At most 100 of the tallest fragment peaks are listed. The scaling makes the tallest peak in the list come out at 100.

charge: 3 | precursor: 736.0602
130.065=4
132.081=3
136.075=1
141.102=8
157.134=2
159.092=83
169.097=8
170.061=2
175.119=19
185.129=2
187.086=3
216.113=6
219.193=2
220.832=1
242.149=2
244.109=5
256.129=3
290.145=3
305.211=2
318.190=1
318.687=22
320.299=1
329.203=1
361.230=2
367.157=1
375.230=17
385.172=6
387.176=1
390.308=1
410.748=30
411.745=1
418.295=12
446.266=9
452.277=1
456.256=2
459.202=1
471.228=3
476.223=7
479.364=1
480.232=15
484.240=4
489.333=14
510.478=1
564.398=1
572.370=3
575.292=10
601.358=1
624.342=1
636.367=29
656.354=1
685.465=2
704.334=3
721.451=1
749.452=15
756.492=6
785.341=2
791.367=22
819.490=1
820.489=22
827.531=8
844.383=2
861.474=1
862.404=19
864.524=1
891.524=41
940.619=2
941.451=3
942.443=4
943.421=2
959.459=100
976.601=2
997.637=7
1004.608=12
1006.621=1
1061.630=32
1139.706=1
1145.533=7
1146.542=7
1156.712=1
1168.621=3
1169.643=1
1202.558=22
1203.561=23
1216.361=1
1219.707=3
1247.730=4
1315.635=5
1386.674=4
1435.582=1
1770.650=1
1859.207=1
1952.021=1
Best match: (+304.21)-LAM(+15.99)LAALGWPASEVWDR (secure, 99%)
Calculated monoisotopic mass: 2205.1559 Da
Error: +1.3 ppm
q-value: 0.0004
From protein: Protein fucoxanthin chlorophyll a/c protein (Lhcr10, B7GCV9)
Residues: 93-109
Organism: Phaeodactylum tricornutum
Neutral mass: 2205.159 Da
Order not shown by the fragments: none
Peaks accounted for: {"141.102": "internal PA-CO", "157.134": "internal LA-CO", "159.092": "imm. W", "169.097": "internal PA", "175.119": "y1", "185.129": "internal LA", "216.113": "internal GW-CO", "242.149": "internal ALG", "244.109": "internal GW", "256.129": "internal PAS", "290.145": "y2", "305.211": "cleaved tag", "385.172": "internal PASE", "418.295": "b1", "459.202": "y3-NH3", "471.228": "y8-H2O^2", "476.223": "y3", "480.232": "y8^2", "484.240": "internal PASEV", "489.333": "b2", "572.370": "b3-CH4SO", "575.292": "y4", "636.367": "b3", "704.334": "y5", "721.451": "a4", "749.452": "b4", "756.492": "b5-CH4SO", "791.367": "y6", "820.489": "b5", "827.531": "b6-CH4SO", "862.404": "y7", "891.524": "b6", "941.451": "y8-H2O", "959.459": "y8", "997.637": "b8-CH4SO", "1004.608": "b7", "1061.630": "b8", "1145.533": "y9", "1146.542": "y9+i", "1202.558": "y10", "1203.561": "y10+i", "1315.635": "y11", "1386.674": "y12"}

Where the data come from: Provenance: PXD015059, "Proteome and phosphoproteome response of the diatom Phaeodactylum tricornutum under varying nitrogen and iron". Taxonomy: Phaeodactylum tricornutum. Conditions of this sample: material: cells. Digest: trypsin. The measurements were made on LTQ Orbitrap Velos.